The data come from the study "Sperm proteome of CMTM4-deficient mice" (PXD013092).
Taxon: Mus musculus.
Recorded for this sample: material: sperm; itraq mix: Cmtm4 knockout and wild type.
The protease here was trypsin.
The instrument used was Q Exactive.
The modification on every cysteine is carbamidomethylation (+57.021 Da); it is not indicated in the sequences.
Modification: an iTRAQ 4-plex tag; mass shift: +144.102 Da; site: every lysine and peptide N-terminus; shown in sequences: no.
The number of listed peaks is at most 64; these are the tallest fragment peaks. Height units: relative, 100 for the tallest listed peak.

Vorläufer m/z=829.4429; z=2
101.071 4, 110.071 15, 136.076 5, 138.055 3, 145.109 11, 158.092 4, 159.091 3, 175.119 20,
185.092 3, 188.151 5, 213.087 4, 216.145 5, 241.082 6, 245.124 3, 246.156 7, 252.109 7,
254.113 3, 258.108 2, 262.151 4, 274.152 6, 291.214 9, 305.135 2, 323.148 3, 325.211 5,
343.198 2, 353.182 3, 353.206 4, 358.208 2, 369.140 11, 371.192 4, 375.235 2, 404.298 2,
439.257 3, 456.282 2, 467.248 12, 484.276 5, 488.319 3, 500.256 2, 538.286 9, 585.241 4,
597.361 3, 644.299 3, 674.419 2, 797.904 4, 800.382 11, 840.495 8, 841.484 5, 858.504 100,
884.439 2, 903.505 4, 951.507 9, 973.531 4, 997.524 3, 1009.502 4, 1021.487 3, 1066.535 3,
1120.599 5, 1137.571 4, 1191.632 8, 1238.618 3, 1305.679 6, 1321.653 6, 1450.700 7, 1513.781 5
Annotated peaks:
- 110.071: imm. H
- 145.109: cleaved tag
- 158.092: y(1)-NH3
- 175.119: y(1)
- 185.092: int(PS)
- 188.151: a(1)
- 213.087: int(DP)
- 216.145: b(1)
- 245.124: y(2)-NH3
- 252.109: int(HN)
- 262.151: y(2)
- 323.148: int(HNA)
- 325.211: a(2)
- 353.206: b(2)
- 358.208: y(3)-NH3
- 371.192: int(PSSV)
- 375.235: y(3)
- 439.257: a(3)
- 467.248: b(3)
- 484.276: int(PSSVL)
- 488.319: y(4)
- 538.286: b(4)
- 597.361: int(PSSVLL)
- 674.419: y(6)
- 800.382: b(6)
- 840.495: y(8)-H2O
- 841.484: y(8)-NH3
- 858.504: y(8)
- 973.531: y(9)
- 1120.599: y(10)
- 1191.632: y(11)
- 1305.679: y(12)
Peptide matches:
- AHNAFDPSSVLLSR | 99%
Mods: only the fixed ones; Chemical formula: C70[13C]3H116N21[15N]O22; Precursor mass error: +0.4 ppm; Bond coverage: 11 of 13; Source protein: Lysosomal Pro-X carboxypeptidase (Prcp, Q7TMR0); Position in protein: 459-472; Taxon: Mus musculus; Residues the ladder does not order: P7-S8, S9-V10